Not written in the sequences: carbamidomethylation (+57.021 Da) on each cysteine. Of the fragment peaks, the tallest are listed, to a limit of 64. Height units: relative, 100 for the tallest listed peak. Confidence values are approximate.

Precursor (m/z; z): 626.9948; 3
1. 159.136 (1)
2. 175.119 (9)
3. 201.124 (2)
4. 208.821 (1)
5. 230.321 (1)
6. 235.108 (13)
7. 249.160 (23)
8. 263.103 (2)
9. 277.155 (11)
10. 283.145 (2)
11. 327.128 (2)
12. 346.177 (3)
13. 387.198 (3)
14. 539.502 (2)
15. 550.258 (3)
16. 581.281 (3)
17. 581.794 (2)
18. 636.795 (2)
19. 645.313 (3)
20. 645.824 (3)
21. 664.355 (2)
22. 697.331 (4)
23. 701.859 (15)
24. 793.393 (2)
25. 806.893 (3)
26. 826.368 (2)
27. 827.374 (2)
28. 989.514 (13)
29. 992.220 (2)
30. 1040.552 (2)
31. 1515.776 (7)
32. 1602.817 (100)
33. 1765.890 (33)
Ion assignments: y1 = 175.119, y7 = 989.514, y9++ = 581.281, y10++ = 645.313, y11++ = 701.859, y12 = 1515.776, y13 = 1602.817, y14 = 1765.890, b2 = 277.155, y10-NH3++ = 636.795, y13-NH3++ = 793.393, b3-H2O = 346.177, a2 = 249.160, int. SL = 201.124
Top hit: IYSLLQGDTIEEWRR
Confidence in the match: 99%
Mods: none
Theoretical neutral mass: 1877.9636 Da
Precursor error: -0.5 ppm
Matched intensity: 81%
Bonds covered: 8 of 14
Organism: Caenorhabditis elegans
Measured neutral mass: 1877.963 Da
Order taken from the database: G7-D8, T9-R14

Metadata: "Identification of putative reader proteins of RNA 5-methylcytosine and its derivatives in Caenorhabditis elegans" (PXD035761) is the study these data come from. The biological material was derived from Caenorhabditis elegans. The sample: material: whole worm lysate, RNA bait pulldown; time: gravid adult; medium: NGM plates with E. coli HB101. The protease used was trypsin. The peptides were measured on Q Exactive. Fragment m/z values are singly charged equivalents where a charge could be assigned, and as recorded otherwise.